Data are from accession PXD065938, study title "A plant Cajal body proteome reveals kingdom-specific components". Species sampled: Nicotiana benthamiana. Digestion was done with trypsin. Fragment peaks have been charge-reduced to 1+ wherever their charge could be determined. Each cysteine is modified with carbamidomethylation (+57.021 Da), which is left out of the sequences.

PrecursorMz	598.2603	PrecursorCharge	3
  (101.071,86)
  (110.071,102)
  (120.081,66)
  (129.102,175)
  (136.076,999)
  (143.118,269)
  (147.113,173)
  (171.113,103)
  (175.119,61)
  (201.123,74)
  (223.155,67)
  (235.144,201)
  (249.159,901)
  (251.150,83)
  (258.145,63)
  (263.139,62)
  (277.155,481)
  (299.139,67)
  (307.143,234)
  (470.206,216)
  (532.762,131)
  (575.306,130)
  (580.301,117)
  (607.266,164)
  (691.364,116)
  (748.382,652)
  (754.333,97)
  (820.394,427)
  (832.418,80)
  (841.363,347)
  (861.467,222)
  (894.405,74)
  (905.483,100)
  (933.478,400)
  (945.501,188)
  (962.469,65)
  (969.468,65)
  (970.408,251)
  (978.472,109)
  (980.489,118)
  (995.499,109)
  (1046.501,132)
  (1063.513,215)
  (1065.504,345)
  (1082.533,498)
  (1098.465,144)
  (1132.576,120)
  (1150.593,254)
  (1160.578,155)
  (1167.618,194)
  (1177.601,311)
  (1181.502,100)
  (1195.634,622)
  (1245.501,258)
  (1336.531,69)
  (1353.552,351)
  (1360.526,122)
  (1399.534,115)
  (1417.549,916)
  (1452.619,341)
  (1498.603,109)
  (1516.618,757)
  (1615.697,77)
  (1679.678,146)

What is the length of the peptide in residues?
Number of residues: 14.

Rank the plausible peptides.
IYVGDM[+15.9949]QESFHYCK
Reliability: high

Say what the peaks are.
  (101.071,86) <imm. Q>
  (110.071,102) <imm. H>
  (120.081,66) <imm. F>
  (129.102,175) <y1-H2O>
  (136.076,999) <imm. Y>
  (143.118,269) <unassigned>
  (147.113,173) <y1>
  (171.113,103) <unassigned>
  (175.119,61) <unassigned>
  (201.123,74) <unassigned>
  (223.155,67) <unassigned>
  (235.144,201) <internal YV-CO>
  (249.159,901) <a2>
  (251.150,83) <unassigned>
  (258.145,63) <unassigned>
  (263.139,62) <internal YV>
  (277.155,481) <b2>
  (299.139,67) <unassigned>
  (307.143,234) <y2>
  (470.206,216) <y3>
  (532.762,131) <unassigned>
  (575.306,130) <unassigned>
  (580.301,117) <unassigned>
  (607.266,164) <y4>
  (691.364,116) <unassigned>
  (748.382,652) <unassigned>
  (754.333,97) <y5>
  (820.394,427) <unassigned>
  (832.418,80) <unassigned>
  (841.363,347) <y6>
  (861.467,222) <unassigned>
  (894.405,74) <unassigned>
  (905.483,100) <unassigned>
  (933.478,400) <unassigned>
  (945.501,188) <unassigned>
  (962.469,65) <unassigned>
  (969.468,65) <unassigned>
  (970.408,251) <y7>
  (978.472,109) <unassigned>
  (980.489,118) <unassigned>
  (995.499,109) <unassigned>
  (1046.501,132) <unassigned>
  (1063.513,215) <unassigned>
  (1065.504,345) <unassigned>
  (1082.533,498) <unassigned>
  (1098.465,144) <y8>
  (1132.576,120) <unassigned>
  (1150.593,254) <unassigned>
  (1160.578,155) <unassigned>
  (1167.618,194) <unassigned>
  (1177.601,311) <unassigned>
  (1181.502,100) <y9-CH4SO>
  (1195.634,622) <unassigned>
  (1245.501,258) <y9>
  (1336.531,69) <unassigned>
  (1353.552,351) <y11-CH4SO>
  (1360.526,122) <y10>
  (1399.534,115) <y11-H2O>
  (1417.549,916) <y11>
  (1452.619,341) <y12-CH4SO>
  (1498.603,109) <y12-H2O>
  (1516.618,757) <y12>
  (1615.697,77) <unassigned>
  (1679.678,146) <y13>

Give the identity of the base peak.
m/z 136.076 = imm. Y; the immonium ion of tyrosine.

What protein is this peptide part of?
Splicing factor 3B subunit 3-like (LOC104243777, A0A1U7Y2G3, Nicotiana sylvestris), residues 995 to 1008; number of other genes with the same peptide: 2.